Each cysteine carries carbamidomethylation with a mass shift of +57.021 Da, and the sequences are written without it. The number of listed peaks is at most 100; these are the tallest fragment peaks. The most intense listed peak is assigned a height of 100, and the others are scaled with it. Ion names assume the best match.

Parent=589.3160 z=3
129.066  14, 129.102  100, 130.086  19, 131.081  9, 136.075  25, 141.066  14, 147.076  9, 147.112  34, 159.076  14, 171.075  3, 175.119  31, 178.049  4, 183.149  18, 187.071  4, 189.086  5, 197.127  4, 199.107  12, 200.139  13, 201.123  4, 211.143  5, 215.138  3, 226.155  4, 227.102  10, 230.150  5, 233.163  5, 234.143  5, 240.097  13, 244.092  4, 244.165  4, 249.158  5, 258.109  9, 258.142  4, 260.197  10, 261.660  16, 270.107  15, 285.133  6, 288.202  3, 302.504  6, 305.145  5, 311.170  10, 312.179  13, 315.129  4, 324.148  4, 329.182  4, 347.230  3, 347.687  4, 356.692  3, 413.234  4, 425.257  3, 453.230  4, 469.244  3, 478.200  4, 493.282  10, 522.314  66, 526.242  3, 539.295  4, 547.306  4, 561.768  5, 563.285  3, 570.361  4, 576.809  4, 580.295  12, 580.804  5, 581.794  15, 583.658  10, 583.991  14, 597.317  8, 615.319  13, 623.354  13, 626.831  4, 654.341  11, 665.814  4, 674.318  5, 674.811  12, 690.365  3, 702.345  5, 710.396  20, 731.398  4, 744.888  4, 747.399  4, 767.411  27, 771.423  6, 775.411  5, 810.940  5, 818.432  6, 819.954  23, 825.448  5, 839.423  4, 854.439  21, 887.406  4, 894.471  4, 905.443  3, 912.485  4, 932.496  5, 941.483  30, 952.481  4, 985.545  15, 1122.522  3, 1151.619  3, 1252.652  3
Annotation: y4 522.314, y1 175.119, y9 941.483, y7 767.411, y8 854.439, y6 710.396, y4^2+ 261.660, y5 623.354, y2 312.179, b5 615.319, b5-H2O 597.317, b7 825.448, b2 230.150, y12^2+ 626.831, b8 912.485, b8-H2O 894.471, b7^2+ 413.234, b6-H2O^2+ 347.687, b11-H2O^2+ 563.285, b6^2+ 356.692, y12 1252.652, y3 425.257, y11 1151.619
Interpretation: TKHFTPLSSGSTPLHR, 98%
Chemical formula: C78H124N24O23 | Monoisotopic mass: 1764.9271 Da | Explained intensity: 31% | Bonds covered: 13 of 15 | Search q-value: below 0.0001 | Protein's organism: Nasonia vitripennis | Neutral mass: 1764.926 Da | Residues whose order the peaks leave open: T1-K2, H3-F4

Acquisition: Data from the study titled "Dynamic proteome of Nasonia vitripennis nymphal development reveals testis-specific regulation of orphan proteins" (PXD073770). Sample origin: Nasonia vitripennis. Proteolysis: trypsin. For these measurements the instrument was Q Exactive HF.